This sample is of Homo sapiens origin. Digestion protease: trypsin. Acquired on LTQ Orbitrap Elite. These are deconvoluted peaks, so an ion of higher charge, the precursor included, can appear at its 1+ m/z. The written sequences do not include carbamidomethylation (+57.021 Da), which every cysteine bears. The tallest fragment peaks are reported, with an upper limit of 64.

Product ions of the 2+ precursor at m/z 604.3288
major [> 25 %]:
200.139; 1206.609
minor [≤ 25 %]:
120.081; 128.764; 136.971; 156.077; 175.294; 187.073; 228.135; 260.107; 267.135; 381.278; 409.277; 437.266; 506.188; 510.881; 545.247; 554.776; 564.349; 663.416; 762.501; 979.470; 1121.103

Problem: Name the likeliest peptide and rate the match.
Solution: GEMQVVPVLVH (confidence 99%)

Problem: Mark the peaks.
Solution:
156.077 → y1
564.349 → y5
663.416 → y6
762.501 → y7
187.073 → b2
545.247 → b5
437.266 → y8-NH3(2+)

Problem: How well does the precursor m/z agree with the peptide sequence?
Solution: m/z calculated: 604.3288. Resulting error: 0.0 ppm.

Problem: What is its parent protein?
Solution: Exosome RNA helicase MTR4 (MTREX, P42285), residues 724 to 734.

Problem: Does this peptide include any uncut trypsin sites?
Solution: There are none.